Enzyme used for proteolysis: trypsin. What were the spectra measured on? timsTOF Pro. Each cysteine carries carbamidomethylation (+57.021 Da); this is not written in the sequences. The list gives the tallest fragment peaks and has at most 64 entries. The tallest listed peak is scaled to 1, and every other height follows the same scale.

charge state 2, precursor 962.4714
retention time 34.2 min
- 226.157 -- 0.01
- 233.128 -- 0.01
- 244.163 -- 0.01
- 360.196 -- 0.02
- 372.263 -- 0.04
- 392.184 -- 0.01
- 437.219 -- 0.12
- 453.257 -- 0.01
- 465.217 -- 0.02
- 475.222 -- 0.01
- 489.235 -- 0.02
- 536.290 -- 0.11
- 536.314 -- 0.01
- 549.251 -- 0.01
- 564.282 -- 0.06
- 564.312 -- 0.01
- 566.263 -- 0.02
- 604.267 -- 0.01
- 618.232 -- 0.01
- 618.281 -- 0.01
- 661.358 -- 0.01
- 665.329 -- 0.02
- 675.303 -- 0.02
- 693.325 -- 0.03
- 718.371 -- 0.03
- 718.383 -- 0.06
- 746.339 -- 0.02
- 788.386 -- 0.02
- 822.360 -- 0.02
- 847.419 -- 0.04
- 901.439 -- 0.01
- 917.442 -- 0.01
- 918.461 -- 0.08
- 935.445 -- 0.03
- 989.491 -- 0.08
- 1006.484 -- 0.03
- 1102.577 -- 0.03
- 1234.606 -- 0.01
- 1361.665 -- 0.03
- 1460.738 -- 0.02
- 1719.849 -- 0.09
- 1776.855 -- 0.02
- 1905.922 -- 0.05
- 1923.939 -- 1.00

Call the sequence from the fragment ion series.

The precursor has m/z 962.4714 and charge 2+, which gives a neutral mass of 1922.928 Da.

y series read C-terminus first; origin at water plus a proton (19.018):
y2 244.163: +225.145 = a gap that may be K + P (this step gives no order)
y3 372.263: +128.100 = K
y? 661.358: +289.095 = an unresolved gap
y? 718.371: +57.013 = G
y? 847.419: +129.048 = E
y? 918.461: +71.042 = A
y? 989.491: +71.030 = A
y? 1102.577: +113.086 = L/I
y? 1719.849: +617.272 = an unresolved gap
y? 1776.855: +57.006 = G
Beyond the last y ion, up to the whole peptide (MH+): 147.08 = F

Take a proton (1.007) as the start and read the b series from the N-terminus:
b? 465.217: +464.210 = an unresolved gap
b? 564.282: +99.065 = V
b? 693.325: +129.043 = E
b? 822.360: +129.035 = E
b? 935.445: +113.085 = L/I
b? 1006.484: +71.039 = A

Between the cleavages of b 465.217 and y 1719.849, by the precursor mass: 260.12 = a gap that may be L/I + M(+15.99), or P + Y (this step gives no order)

Result: FG{260.12}VEELAAEG{289.095}K{225.145}, incomplete where a mass is shown. Leu and Ile weigh the same, so both are written L.

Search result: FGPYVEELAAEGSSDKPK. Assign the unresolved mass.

PY weighs 260.116, for the gap of 260.12.
SSD weighs 289.091, for the gap of 289.095.
PK weighs 225.148, for the gap of 225.145.
The whole peptide comes to 1922.926 Da, against 1922.928 measured.

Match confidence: high
Matched peaks:
* 1923.939 = prec
* 437.219 = a(4)
* 536.290 = a(5)
* 1719.849 = y(16)
* 918.461 = y(9)
* 989.491 = y(10)
* 564.282 = b(5)
* 372.263 = y(3)
* 847.419 = y(8)
* 935.445 = b(8)
* 1102.577 = y(11)
* 1006.484 = b(9)
* 693.325 = b(6)
* 718.371 = y(7)
* 822.360 = b(7)
* 665.329 = a(6)
* 1776.855 = y(17)
* 465.217 = b(4)
* 489.235 = internal PYVE
* 675.303 = b(6)-H2O
* 661.358 = y(6)
* 901.439 = y(9)-NH3
* 392.184 = internal YVE
* 618.281 = internal PYVEE
* 244.163 = y(2)
* 226.157 = y(2)-H2O
* 917.442 = b(8)-H2O